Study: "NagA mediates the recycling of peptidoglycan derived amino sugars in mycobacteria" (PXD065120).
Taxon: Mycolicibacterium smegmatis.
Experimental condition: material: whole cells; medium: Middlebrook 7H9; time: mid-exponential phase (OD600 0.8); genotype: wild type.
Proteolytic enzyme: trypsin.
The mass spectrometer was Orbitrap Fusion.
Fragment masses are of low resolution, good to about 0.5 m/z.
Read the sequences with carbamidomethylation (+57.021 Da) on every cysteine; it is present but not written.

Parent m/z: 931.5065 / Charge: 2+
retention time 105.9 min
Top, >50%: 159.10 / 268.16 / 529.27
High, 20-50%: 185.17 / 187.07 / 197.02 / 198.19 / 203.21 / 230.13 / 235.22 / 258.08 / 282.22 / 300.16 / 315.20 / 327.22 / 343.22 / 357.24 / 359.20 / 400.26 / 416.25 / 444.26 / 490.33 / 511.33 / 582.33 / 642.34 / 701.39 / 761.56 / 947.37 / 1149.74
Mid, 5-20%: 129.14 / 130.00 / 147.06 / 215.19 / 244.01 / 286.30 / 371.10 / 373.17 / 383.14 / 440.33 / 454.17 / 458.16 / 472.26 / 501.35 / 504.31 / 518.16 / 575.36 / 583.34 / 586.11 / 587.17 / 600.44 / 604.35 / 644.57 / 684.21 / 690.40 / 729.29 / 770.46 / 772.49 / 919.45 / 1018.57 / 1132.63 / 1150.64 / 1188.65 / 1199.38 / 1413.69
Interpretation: ITAWGLAGEASLKDFVLA [almost certain, 99%]
Modifications: none
Mass error: -0.1 ppm
From protein: Acyl-acyl-carrier protein desaturase DesA2 (desA2, I7GF12)
Position in protein: 258-275
Order not fixed by the main ion series: I1-T2, E9-D14, F15-V16, L17-A18
Peak labels:
203.21 → y2+
1149.74 → y11+
575.36 → y11++
215.19 → b2+
286.30 → b3+
472.26 → b4+
529.27 → b5+
642.34 → b6+
770.46 → b8+
1413.69 → b14+
185.17 → y2-H2O+
1132.63 → y11-NH3+
197.02 → b2-H2O+
268.16 → b3-H2O+
454.17 → b4-H2O+
511.33 → b5-H2O+
187.07 → a2+
258.08 → a3+
444.26 → a4+
501.35 → a5+
159.10 → imm W
1150.64 → y11+ iso1